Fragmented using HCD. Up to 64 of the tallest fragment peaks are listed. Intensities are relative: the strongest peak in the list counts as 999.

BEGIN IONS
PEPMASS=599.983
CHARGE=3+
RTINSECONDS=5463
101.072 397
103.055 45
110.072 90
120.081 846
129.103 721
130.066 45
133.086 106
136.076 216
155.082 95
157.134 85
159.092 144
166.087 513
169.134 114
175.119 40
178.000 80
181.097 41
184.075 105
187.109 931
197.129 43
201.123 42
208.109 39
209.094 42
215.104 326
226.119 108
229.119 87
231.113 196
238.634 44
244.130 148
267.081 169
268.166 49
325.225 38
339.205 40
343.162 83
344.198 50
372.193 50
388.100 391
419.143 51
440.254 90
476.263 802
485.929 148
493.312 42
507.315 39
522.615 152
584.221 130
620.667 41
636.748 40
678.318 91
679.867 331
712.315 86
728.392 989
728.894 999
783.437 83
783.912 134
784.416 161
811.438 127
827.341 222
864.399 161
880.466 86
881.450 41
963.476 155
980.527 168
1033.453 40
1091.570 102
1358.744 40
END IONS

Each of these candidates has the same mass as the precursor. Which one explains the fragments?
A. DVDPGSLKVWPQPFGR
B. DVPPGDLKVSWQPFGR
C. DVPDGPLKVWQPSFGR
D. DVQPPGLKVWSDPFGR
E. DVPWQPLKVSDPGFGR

Which one? D, DVQPPGLKVWSDPFGR.

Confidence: 99%
Annotation: {"immonium Q": 101.072, "immonium F": 120.081, "internal PG": 155.082, "immonium W": 159.092, "y1+": 175.119, "a2+": 187.109, "b2+": 215.104, "internal QP": 226.119, "y4++": 238.634, "internal PGL": 268.166, "b3+": 343.162, "y4+": 476.263, "y13+++": 485.929, "internal PPGLK": 493.312, "y6+": 678.318, "y12++": 679.867, "y13++": 728.392, "y13++ iso1": 728.894, "b14++": 783.912, "b14++ iso1": 784.416, "y7+": 864.399, "y8+": 963.476, "y9+": 1091.570, "y12+": 1358.744}